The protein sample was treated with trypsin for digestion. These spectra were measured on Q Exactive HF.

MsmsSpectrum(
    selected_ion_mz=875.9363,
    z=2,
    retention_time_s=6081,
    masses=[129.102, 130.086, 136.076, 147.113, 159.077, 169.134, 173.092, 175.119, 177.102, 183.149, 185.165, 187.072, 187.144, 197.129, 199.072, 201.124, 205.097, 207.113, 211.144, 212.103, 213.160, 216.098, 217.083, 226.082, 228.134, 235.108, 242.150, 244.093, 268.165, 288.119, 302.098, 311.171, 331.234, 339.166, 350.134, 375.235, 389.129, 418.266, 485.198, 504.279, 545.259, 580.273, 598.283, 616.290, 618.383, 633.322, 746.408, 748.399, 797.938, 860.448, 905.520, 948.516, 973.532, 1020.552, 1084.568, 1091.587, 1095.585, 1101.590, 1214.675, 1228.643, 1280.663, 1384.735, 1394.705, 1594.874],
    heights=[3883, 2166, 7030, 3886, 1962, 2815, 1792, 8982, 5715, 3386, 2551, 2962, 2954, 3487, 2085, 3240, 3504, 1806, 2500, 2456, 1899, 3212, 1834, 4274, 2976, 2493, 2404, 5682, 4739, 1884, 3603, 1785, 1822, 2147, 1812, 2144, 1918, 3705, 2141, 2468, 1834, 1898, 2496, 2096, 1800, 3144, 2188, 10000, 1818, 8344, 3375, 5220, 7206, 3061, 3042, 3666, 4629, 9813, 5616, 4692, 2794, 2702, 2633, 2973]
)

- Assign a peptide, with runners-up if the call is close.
  ENINGQFSLPLFTDR
Match probability: 0.90

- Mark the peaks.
  175.119 = y1+ | 216.098 = a2+ | 226.082 = b2-H2O+ | 244.093 = b2+ | 339.166 = b3-H2O+ | 748.399 = y6+ | 948.516 = y8+ | 1095.585 = y9+ | 1280.663 = y11+ | 1394.705 = y12+
Probable co-eluting peptide: FSDGEIQINIEESIR, charge 2, m/z 875.44; its peaks: 235.108 = b2+ | 350.134 = b3+ | 375.235 = y3+ | 504.279 = y4+ | 633.322 = y5+ | 746.408 = y6+ | 860.448 = y7+ | 973.532 = y8+ | 1101.590 = y9+ | 1214.675 = y10+